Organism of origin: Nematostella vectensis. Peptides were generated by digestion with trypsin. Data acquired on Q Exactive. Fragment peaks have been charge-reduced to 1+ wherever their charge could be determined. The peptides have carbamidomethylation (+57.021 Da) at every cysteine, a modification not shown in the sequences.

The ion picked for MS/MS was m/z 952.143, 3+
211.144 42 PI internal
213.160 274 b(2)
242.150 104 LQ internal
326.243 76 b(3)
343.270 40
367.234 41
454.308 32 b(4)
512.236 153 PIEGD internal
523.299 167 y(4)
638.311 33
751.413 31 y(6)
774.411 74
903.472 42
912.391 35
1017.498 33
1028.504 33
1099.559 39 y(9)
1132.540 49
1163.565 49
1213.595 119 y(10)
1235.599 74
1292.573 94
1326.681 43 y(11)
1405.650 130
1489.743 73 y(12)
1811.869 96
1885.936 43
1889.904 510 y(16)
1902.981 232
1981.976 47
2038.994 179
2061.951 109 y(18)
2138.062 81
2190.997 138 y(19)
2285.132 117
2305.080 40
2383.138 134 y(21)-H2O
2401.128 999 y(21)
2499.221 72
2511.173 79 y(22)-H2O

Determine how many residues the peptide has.
Number of residues: 25.

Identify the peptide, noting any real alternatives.
1. VLLQPIEGDPTSDYINANYLDGYRK	0.99